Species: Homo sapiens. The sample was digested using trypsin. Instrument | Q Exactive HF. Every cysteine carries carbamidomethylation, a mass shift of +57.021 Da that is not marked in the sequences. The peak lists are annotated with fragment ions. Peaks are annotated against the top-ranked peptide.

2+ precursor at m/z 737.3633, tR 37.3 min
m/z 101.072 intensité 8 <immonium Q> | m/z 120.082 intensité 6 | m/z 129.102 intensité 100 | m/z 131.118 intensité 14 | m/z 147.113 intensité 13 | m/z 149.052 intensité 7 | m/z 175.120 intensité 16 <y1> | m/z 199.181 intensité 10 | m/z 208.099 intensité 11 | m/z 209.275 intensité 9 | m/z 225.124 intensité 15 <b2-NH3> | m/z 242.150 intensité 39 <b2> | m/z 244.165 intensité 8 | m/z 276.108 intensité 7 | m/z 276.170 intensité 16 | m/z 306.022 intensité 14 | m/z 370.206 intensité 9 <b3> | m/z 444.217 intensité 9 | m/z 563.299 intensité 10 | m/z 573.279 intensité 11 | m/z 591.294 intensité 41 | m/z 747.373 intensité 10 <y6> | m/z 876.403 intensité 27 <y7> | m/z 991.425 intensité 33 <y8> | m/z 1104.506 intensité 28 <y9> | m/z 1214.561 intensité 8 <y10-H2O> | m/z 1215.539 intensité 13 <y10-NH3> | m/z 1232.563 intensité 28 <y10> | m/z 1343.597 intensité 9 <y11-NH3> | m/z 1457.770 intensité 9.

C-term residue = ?
Residue: arginine (R).

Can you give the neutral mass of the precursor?
1472.712 Da [(m/z − 1.00728) × 2].

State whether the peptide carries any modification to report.
No modification to report.

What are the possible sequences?
LQQLDEENSELR - 0.99